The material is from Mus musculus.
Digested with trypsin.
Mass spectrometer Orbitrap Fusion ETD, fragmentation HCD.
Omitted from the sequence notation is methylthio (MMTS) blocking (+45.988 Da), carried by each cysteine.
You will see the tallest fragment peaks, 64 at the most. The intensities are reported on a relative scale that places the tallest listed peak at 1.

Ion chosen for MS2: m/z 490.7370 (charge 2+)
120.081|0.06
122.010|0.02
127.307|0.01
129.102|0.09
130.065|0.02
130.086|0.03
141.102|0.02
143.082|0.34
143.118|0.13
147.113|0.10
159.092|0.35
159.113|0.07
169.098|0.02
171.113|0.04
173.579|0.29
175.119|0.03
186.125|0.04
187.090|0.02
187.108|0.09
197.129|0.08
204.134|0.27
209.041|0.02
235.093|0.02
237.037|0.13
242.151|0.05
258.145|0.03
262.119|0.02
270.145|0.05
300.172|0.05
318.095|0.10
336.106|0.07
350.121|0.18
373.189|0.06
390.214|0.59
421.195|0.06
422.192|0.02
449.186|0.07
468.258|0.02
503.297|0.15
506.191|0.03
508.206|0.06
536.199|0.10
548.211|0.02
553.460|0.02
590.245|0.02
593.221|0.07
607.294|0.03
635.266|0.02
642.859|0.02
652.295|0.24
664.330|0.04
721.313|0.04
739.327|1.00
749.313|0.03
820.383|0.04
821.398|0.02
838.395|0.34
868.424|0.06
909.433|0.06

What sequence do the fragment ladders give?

The precursor has m/z 490.7370 and charge 2+, which gives a neutral mass of 979.459 Da.

y ions in order from the C-terminus, measured from water plus a proton (19.018):
y1 147.113: +128.095 = K
y2 204.134: +57.021 = G
y3 390.214: +186.080 = W
y4 503.297: +113.083 = L/I
y5 652.295: +148.998 = C(+45.99)
y6 739.327: +87.032 = S
y7 838.395: +99.068 = V
y8 909.433: +71.038 = A
The whole peptide (MH+) lies 71.03 above the last y ion, matching A

In the b series, reading runs from the N-terminus and begins at a proton (1.007):
b2 143.082: +142.075 = a mass that would fit A + A
b3 242.151: +99.069 = V

The spectrum is assigned to AAVSCLWGK, calculated mass 979.462 Da. The steps do not tell L from I, so the letters chosen there are not shown by the ladders.

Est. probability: 99%
Labelled peaks: y1-H2O = 129.102 | y1-NH3 = 130.086 | b2 = 143.082 | internal-AV-CO = 143.118 | y1 = 147.113 | imm W = 159.092 | internal-AV = 171.113 | y2-H2O = 186.125 | y2-NH3 = 187.108 | y2 = 204.134 | internal-SC-CO = 209.041 | internal-SC = 237.037 | b3 = 242.151 | internal-AVS = 258.145 | internal-LW = 300.172 | internal-VSC-H2O = 318.095 | internal-VSC = 336.106 | internal-SCL = 350.121 | y3-NH3 = 373.189 | y3 = 390.214 | internal-VSCL = 449.186 | y4 = 503.297 | internal-CLWG = 506.191 | internal-SCLW = 536.199 | y5-NH3 = 635.266 | y5 = 652.295 | y6-H2O = 721.313 | y6 = 739.327 | y7-H2O = 820.383 | y7 = 838.395 | y8 = 909.433